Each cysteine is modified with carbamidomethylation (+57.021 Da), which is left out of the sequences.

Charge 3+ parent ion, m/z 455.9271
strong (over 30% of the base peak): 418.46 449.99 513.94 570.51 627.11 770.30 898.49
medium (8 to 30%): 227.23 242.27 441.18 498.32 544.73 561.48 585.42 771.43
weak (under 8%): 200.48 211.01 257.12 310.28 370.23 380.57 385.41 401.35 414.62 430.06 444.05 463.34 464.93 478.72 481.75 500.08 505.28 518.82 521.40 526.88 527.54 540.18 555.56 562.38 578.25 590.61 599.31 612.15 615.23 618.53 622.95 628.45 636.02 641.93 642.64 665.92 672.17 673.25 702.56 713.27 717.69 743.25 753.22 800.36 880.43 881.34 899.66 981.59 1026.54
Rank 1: LLLKKGQSCYR
Confidence in the match: near certain, 99%
Other candidates: none close
PTMs: only the fixed ones
Chemical formula: C60H104N18O16S
Theoretical neutral mass: 1364.7598 Da
Mass error: -0.3 ppm
From protein: Small ribosomal subunit protein eS6 (rps-6, Q9NEN6)
Observed mass: 1364.759 Da
Residues whose order the peaks leave open: C9-R11
Peak assignments: 227.23 -> b2 | 418.46 -> y10^3 | 441.18 -> y7-H2O^2 or y7-NH3^2 | 498.32 -> y3 | 513.94 -> y8^2 | 561.48 -> y9-H2O^2 | 570.51 -> y9^2 | 585.42 -> y4 | 627.11 -> y10^2 | 713.27 -> y5 | 770.30 -> y6 | 771.43 -> y6 isotope | 898.49 -> y7 | 899.66 -> y7 isotope | 1026.54 -> y8

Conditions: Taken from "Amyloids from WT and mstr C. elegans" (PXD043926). Species of origin: Caenorhabditis elegans. Experimental condition: strain: N2; genotype: wild type; material: whole worms; time: young adult; extract: amyloid enrichment (water-recovered, NaCl-precipitated insoluble fraction). For digestion, trypsin was used. Which instrument and fragmentation? Orbitrap Fusion Lumos and HCD. Fragment tolerance: 0.5 m/z.